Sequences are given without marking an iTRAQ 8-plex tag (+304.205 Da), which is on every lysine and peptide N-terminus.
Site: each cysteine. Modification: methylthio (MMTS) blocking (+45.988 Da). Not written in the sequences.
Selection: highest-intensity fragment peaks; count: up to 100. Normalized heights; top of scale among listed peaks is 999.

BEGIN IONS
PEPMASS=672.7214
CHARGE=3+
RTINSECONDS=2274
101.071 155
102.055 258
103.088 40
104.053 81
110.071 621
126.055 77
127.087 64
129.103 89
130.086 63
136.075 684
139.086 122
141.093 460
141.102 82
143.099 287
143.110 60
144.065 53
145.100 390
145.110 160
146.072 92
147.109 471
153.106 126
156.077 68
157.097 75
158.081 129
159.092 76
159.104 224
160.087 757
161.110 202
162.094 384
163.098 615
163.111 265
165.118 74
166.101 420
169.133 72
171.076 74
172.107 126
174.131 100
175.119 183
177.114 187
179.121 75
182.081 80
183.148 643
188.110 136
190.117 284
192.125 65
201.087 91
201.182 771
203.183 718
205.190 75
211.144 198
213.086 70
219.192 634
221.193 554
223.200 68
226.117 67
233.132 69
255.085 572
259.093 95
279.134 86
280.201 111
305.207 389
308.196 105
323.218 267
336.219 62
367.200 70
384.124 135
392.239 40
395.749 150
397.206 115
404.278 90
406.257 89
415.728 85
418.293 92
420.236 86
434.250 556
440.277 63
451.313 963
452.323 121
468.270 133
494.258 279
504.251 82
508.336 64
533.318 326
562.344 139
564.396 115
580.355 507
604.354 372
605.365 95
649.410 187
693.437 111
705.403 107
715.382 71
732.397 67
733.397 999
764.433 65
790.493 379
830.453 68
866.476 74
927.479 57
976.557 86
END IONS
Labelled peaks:
- 102.055: imm. E
- 305.207: tag ion
- 308.196: internal-PPI
- 395.749: y4++
- 397.206: internal-VAEP
- 406.257: a1
- 434.250: b1
- 451.313: y1
- 494.258: internal-PPIAD
- 533.318: b2
- 562.344: y2-H2O
- 580.355: y2
- 604.354: b3
- 693.437: y3
- 705.403: a4
- 715.382: b4-H2O
- 733.397: b4
- 790.493: y4
- 830.453: b5
- 976.557: y6
Putative peptide: EVAEPPIADPIEK
Confidence in the match: firm
Calculated mass: 2015.1400 Da | Error: +1.2 ppm | Explained intensity: 28% | Bonds covered: 10 of 12 | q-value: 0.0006

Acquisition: Species sampled: Trichinella pseudospiralis. Excretory-secretory products of muscle larvae from three geographic isolates of Trichinella pseudospiralis (Russia, USA, Australia) were compared by iTRAQ-based quantitative proteomics. Each isolate was labelled with two iTRAQ channels, and all six were pooled, so every run holds all isolates. Recorded for this sample: material: excretory-secretory products of muscle larvae; time: muscle larva stage; isolates mixed: USA, Australia, Russia (2 channels each). Proteins were proteolysed with trypsin. The measurements were made on Q Exactive.